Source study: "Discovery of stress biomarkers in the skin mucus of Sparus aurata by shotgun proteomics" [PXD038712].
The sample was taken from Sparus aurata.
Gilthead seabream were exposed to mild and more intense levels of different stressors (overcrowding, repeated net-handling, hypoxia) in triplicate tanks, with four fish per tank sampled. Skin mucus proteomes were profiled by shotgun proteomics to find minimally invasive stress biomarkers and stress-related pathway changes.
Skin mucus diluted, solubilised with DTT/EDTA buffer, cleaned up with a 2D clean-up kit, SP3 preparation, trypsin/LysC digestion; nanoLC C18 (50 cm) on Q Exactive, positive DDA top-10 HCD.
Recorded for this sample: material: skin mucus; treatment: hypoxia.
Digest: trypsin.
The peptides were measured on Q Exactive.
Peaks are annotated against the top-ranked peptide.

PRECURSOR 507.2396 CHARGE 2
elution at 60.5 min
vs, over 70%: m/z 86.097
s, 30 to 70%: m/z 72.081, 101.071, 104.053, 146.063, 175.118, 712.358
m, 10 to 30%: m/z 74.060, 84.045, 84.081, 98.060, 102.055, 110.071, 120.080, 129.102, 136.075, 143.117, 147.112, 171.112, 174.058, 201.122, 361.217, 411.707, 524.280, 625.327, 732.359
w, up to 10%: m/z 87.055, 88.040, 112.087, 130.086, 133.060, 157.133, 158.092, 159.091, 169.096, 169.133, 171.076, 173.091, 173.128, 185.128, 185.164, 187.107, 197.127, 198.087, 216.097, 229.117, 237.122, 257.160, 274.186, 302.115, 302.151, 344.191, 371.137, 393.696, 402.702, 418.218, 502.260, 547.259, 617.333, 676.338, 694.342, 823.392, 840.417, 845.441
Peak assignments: 175.118 is y1, 274.186 is y2, 361.217 is y3, 524.280 is y4, 625.327 is y5, 712.358 is y6, 840.417 is y7, 174.058 is b1, 302.115 is b2, 158.092 is y1-17, 257.160 is y2-17, 344.191 is y3-17, 694.342 is y6-18, 823.392 is y7-17, 411.707 is y7-18(2+), 371.137 is b3-18, 146.063 is a1, 169.096 is internal SV-18, 187.107 is internal SV, 198.087 is internal QS-18, 216.097 is internal QS, 72.081 is imm. V, 74.060 is imm. T, 84.045 is imm. Q-17, 101.071 is imm. Q, 104.053 is imm. M, 112.087 is imm. R-17, 136.075 is imm. Y
Call: [+42.0106]-MQSTYSVR
Confidence in the match: confident, 99%
Formula: C42H68N12O15S
Calculated mass: 1012.4648 Da
Error: -0.1 ppm
Matched intensity: 56%
From protein: Keratin 18a, tandem duplicate 1 (LOC115585319, A0A671U6B7)
Residues: 1-8
Neutral mass: 1012.465 Da
Residues whose order the peaks leave open: none